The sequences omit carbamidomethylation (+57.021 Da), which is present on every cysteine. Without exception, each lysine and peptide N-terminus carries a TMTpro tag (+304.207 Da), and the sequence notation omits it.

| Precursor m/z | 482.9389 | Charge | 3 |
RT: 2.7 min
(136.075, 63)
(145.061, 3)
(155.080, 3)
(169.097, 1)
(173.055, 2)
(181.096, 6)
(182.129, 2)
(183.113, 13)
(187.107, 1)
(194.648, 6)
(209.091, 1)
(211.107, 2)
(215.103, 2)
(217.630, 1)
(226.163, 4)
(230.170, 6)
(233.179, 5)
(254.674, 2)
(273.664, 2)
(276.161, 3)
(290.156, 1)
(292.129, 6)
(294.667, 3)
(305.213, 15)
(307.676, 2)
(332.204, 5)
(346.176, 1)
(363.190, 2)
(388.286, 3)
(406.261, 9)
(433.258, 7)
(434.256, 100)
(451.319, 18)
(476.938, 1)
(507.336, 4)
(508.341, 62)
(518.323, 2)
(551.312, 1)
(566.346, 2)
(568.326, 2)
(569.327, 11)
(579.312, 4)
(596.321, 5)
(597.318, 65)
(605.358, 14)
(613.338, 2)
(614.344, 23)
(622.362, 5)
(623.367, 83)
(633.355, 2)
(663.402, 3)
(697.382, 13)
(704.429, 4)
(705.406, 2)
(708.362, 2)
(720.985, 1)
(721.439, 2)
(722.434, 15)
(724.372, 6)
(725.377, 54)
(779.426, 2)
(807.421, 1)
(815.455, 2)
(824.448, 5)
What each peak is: y1 +K 451.319, y1 2+ 226.163, y2 +G 508.341, y2 2+ 254.674, y3 +N(+0.98) 623.367, y4 +V 722.434, b1 +E 434.256, b2 +Y 597.318, b3 +Q 725.377, b4 +V 824.448, y3-H2O 605.358, y4-H2O 704.429, y4-NH3 705.406, b2-H2O 579.312, b4-NH3 807.421, a1 406.261, a2 569.327, a3 697.382, parent-H2O 3+ 476.938, int(N(+0.98)G-CO) 145.061, int(N(+0.98)G) 173.055, int(VN(+0.98)-CO) 187.107, int(VN(+0.98)) 215.103, int(YQ) 292.129, imm. Y 136.075, cleaved tag 305.213
Best candidate: EYQVN(+0.98)GK
Match probability: 99%
PTMs: deamidation on N5
Monoisotopic mass: 1445.8011 Da
Explained intensity: 80%
Backbone bonds with an ion: 6 of 6
Stretches of unproven order: none

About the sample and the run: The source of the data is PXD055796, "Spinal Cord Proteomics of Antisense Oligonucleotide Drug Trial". Organism(s): Homo sapiens. Sample conditions: run type: fraction series; material: spinal cord tissue; extract: high-pH reversed-phase peptide fraction; fraction: 62. enzyme=trypsin. Fragmentation by HCD; spectra measured on Orbitrap Astral.